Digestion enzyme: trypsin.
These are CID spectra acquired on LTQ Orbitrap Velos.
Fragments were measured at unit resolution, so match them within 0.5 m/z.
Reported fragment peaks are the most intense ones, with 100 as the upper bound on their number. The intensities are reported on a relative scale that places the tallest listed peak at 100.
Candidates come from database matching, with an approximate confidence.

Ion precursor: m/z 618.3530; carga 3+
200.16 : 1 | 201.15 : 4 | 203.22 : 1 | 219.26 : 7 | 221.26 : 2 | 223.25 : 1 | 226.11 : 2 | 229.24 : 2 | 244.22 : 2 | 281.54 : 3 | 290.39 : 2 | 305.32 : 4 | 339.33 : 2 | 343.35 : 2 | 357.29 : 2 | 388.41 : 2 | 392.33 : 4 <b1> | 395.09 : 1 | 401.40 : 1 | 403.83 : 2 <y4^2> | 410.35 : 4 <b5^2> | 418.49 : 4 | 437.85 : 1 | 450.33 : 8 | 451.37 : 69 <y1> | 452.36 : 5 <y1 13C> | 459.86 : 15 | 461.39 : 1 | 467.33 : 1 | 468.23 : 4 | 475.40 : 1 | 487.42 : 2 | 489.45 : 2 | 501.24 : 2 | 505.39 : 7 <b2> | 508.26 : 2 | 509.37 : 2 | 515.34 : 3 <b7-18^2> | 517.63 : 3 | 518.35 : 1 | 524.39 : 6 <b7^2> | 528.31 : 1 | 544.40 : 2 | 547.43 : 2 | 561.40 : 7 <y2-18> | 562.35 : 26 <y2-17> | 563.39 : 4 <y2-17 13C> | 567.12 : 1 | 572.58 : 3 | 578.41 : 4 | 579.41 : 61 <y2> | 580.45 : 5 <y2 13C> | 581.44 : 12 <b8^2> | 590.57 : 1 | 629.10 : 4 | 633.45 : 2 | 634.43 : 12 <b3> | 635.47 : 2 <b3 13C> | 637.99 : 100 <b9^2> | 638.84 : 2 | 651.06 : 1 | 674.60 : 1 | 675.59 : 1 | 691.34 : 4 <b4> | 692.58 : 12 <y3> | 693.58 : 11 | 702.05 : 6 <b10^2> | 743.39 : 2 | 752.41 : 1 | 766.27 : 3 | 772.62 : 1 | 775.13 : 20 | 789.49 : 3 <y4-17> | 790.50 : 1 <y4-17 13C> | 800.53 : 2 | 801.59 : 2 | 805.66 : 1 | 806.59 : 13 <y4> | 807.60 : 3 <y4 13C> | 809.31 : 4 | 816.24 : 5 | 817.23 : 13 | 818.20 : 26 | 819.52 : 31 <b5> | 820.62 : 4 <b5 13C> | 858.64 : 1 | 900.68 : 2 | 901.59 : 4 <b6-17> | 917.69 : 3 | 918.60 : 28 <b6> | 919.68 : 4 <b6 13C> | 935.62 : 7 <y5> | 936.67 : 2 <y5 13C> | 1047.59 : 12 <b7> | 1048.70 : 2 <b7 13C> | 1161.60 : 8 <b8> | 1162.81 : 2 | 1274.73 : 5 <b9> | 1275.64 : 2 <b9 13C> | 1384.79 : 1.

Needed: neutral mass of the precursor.
Neutral mass: 1852.037 Da; formula: (m/z − 1.00728) × 3.

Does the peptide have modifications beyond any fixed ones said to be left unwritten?
Yes, as follows: an iTRAQ 8-plex tag on the N-terminus and an iTRAQ 8-plex tag on K11.

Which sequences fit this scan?
#1 (+304.21)-SLEGQVENLQK(+304.21), 0.99

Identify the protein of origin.
Nucleoprotein TPR (Tpr, F1MA98, Rattus norvegicus), residues 1491 to 1501.

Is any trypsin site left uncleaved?
Zero missed sites.